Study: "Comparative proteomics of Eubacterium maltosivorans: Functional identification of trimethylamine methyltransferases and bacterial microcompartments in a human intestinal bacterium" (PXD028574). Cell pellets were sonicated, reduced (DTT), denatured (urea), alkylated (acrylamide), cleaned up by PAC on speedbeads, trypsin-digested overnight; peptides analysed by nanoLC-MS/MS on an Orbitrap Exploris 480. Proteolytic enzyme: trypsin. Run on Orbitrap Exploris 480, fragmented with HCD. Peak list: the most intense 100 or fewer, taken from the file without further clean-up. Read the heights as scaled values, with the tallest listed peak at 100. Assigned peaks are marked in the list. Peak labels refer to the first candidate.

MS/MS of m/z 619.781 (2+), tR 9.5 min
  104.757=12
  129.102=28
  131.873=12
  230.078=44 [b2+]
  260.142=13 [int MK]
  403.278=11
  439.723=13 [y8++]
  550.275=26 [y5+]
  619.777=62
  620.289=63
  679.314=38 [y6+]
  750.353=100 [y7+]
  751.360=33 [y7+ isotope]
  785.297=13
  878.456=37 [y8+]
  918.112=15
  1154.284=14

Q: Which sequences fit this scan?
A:
- DNMKAEFGGNR, 99%

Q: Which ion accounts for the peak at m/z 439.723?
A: m/z 439.723 corresponds to y8++, i.e. the last 8 residues (KAEFGGNR), charge 2+.

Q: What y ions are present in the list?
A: y5, y6, y7 and y8.

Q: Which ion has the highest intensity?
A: The annotation at m/z 750.353 is y7+, which stands for the last 7 residues (AEFGGNR), charge 1+.